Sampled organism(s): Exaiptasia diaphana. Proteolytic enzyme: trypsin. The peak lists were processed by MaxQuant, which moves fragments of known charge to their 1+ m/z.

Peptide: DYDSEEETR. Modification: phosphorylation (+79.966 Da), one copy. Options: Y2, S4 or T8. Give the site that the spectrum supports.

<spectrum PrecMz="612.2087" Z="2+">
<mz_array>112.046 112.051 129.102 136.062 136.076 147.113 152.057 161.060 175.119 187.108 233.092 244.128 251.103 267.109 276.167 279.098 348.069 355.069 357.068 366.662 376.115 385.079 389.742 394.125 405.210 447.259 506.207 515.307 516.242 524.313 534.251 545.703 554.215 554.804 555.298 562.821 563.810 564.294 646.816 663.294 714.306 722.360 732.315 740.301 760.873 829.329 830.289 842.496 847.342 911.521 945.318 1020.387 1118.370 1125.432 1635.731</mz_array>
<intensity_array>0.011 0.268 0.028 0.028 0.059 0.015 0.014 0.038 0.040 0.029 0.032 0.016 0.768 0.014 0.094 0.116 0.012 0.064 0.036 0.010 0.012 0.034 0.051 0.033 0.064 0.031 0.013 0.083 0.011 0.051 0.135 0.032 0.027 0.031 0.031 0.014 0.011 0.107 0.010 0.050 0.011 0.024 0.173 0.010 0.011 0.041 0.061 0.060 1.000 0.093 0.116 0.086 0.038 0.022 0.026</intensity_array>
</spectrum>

The ion evidence from b2+ at 279.098, y6+ at 830.289 and y7+ at 945.318 matches a modified S4 and not a modification on Y2. S4 fits y2+ at 276.167, y3+ at 405.210 and y4+ at 534.251; the alternative, T8, fails to. The answer is S4, corresponding to DYDS[Phospho]EEETR.

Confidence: 0.99
Peak identities:
136.076,Y immonium
175.119,y1+
251.103,a2+
276.167,y2+
279.098,b2+
366.662,y6-H3PO4++
376.115,b3-H2O+
394.125,b3+
405.210,y3+
516.242,y4-H2O+
534.251,y4+
663.294,y5+
732.315,y6-H3PO4+
830.289,y6+
847.342,y7-H3PO4+
945.318,y7+